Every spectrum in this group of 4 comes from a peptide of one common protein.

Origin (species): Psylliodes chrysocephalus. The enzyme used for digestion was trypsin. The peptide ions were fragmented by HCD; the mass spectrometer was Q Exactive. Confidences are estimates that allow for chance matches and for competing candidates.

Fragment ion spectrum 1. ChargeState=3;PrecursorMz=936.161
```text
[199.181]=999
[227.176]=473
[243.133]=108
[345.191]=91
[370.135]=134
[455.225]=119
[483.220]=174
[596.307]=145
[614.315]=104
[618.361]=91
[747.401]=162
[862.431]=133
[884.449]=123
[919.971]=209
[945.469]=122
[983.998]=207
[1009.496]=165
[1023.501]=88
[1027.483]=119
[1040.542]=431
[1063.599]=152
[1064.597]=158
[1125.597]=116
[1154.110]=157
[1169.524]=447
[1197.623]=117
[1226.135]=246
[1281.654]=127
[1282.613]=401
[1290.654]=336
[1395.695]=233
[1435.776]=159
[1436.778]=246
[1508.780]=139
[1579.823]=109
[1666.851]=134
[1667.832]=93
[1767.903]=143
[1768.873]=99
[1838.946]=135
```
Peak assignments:
m/z 618.361: y5
m/z 747.401: y6 +E
m/z 862.431: y7 +D
m/z 1009.496: y8 +F
m/z 1169.524: y9 +C(+57.02)
m/z 1282.613: y10 +L
m/z 1395.695: y11 +L
m/z 1508.780: y12 +L
m/z 1579.823: y13 +A
m/z 1666.851: y14 +S
m/z 1767.903: y15 +T
m/z 884.449: y15^2+
m/z 1838.946: y16 +A
m/z 919.971: y16^2+
m/z 983.998: y17^2+ +Q
m/z 1040.542: y18^2+ +L
m/z 1125.597: y20^2+ +GI
m/z 1154.110: y21^2+ +G
m/z 1197.623: y22^2+ +S
m/z 1226.135: y23^2+ +G
m/z 1290.654: y24^2+ +E
m/z 227.176: b2 +LI
m/z 614.315: b7
m/z 596.307: b7-H2O
m/z 199.181: a2
m/z 243.133: IE internal
Ranking:
1. LIEGSGGILQATSALLLC(+57.02)FDESEVRK (confidence 99%)

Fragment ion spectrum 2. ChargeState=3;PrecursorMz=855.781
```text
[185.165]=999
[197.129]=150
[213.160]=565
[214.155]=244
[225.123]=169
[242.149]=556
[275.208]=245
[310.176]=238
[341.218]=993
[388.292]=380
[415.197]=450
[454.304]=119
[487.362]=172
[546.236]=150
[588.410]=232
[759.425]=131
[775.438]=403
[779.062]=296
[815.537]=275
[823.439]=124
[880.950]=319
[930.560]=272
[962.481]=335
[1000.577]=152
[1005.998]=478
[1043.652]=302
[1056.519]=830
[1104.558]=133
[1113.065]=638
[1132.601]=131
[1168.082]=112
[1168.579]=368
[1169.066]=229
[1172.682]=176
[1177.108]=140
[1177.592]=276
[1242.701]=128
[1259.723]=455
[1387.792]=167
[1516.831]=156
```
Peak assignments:
m/z 275.208: y2 +KK
m/z 388.292: y3 +L
m/z 487.362: y4 +V
m/z 588.410: y5 +T
m/z 815.537: y7 +NL
m/z 930.560: y8 +D
m/z 1043.652: y9 +L
m/z 1172.682: y10 +E
m/z 1259.723: y11 +S
m/z 1387.792: y12 +Q
m/z 1516.831: y13 +E
m/z 823.439: y14^2+ +E
m/z 880.950: y15^2+ +D
m/z 962.481: y16^2+ +Y
m/z 1005.998: y17^2+ +S
m/z 1056.519: y18^2+ +T
m/z 1113.065: y19^2+ +L
m/z 1177.108: y20^2+ +Q
m/z 213.160: b2 +VL
m/z 341.218: b3 +Q
m/z 454.304: b4 +L
m/z 1242.701: y11-NH3
m/z 1104.558: y19-NH3^2+
m/z 1168.082: y20-H2O^2+
m/z 1168.579: y20-NH3^2+
m/z 185.165: a2
m/z 214.155: LQ-CO internal
m/z 242.149: LQ internal
Ranking:
1. VLQLTSYDEEQSELDNLTVLKK (confidence 99%)

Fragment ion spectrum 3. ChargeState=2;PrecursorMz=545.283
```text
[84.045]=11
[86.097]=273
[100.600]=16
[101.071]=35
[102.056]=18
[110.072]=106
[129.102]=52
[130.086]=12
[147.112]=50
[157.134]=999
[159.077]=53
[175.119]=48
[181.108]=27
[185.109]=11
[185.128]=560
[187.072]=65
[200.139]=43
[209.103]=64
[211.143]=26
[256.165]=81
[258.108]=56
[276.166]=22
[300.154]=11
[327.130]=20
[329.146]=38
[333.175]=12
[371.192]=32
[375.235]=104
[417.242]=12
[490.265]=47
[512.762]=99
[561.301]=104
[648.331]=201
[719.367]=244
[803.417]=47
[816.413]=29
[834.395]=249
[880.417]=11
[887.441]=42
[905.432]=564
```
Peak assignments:
m/z 175.119: y1 +R
m/z 276.166: y2 +T
m/z 375.235: y3 +V
m/z 490.265: y4 +D
m/z 561.301: y5 +A
m/z 648.331: y6 +S
m/z 719.367: y7 +A
m/z 834.395: y8 +D
m/z 905.432: y9 +A
m/z 185.128: b2 +AI
m/z 256.165: b3 +A
m/z 371.192: b4 +D
m/z 157.134: a2
m/z 159.077: AS internal
m/z 187.072: AD internal
m/z 258.108: ADA internal
m/z 300.154: IAD internal
m/z 86.097: imm L/I
Ranking:
1. AIADASADVTR (confidence 99%)

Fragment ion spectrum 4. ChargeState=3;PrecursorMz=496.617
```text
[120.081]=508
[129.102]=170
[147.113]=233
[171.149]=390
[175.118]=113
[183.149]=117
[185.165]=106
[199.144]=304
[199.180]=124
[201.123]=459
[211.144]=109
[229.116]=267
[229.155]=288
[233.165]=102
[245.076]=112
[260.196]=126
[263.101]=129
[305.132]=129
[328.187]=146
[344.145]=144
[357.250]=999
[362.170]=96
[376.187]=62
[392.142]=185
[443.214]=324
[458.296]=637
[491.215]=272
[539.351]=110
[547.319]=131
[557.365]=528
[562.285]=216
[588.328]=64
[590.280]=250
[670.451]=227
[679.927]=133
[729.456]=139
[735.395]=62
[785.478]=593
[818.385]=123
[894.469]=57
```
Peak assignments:
m/z 147.113: y1 +K
m/z 260.196: y2 +L
m/z 357.250: y3 +P
m/z 458.296: y4 +T
m/z 557.365: y5 +V
m/z 670.451: y6 +I
m/z 785.478: y7 +D
m/z 199.144: b2 +VV
m/z 328.187: b3 +E
m/z 443.214: b4 +D
m/z 590.280: b5 +F
m/z 818.385: b7 +ID
m/z 129.102: y1-H2O
m/z 539.351: y5-H2O
m/z 171.149: a2
m/z 562.285: a5
m/z 183.149: PL-CO internal
m/z 201.123: VT internal
m/z 211.144: PL internal
m/z 229.116: VE internal
m/z 245.076: ED internal
m/z 263.101: DF internal
m/z 344.145: VED internal
m/z 376.187: DFI internal
m/z 392.142: EDF internal
m/z 491.215: VEDF internal
m/z 120.081: imm F
Ranking:
1. VVEDFIDIVTPLK (confidence 99%)

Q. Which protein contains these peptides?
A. Vinculin (PSYICH_LOCUS3225, A0A9P0G8R2).

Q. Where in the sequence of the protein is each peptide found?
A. LIEGSGGILQATSALLLCFDESEVRK (107-132), VLQLTSYDEEQSELDNLTVLKK (246-267), VVEDFIDIVTPLK (487-499), AIADASADVTR (908-918).

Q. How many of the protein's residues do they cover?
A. The coverage comes to 72 of 1021 residues, or 7%.